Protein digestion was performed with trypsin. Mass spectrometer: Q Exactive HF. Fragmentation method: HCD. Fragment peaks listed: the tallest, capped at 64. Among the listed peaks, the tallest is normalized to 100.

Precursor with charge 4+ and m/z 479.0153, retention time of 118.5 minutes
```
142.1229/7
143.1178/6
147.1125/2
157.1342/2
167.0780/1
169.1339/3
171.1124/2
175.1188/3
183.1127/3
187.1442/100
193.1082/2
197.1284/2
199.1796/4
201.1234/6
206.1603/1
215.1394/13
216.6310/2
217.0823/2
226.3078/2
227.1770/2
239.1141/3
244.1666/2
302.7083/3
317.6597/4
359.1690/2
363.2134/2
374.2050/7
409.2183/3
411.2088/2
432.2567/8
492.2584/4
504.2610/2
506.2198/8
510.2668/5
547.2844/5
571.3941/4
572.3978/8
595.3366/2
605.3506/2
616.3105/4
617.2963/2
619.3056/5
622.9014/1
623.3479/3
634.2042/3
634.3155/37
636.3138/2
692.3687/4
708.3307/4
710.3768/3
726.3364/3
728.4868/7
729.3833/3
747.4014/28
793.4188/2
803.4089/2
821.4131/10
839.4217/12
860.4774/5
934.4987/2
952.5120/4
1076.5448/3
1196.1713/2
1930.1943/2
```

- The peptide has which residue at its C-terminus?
  Lysine, symbol K.

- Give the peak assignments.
  187.14 [a2], 634.32 [y5], 747.40 [y6], 215.14 [b2], 432.26 [y3], 374.21 [y6++], 201.12 [int(LS)], 143.12 [int(LG-CO)], 860.48 [y7], 510.27 [y13+++], 547.28 [y4], 199.18 [int(IL-CO)], 616.31 [y5-H2O], 317.66 [y5++], 239.11 [int(TH)], 1076.54 [y9], 183.11 [int(LS-H2O)], 623.35 [b6], 729.38 [y6-H2O], 409.22 [int(LGTH)], 793.42 [y14++], 605.35 [b6-H2O], 217.08 [int(SE)], 197.13 [b2-H2O], 147.11 [y1], 216.63 [y3++], 617.30 [y5-NH3], 227.18 [int(IL)], 171.11 [int(LG)], 359.17 [int(SDR)], 595.34 [y10++]

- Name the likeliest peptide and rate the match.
  * TILGTHTLSEILSDREK (prob. 0.99)

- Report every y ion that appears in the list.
  y1, y3, y4, y5, y6, y7, y9, y10, y13 and y14.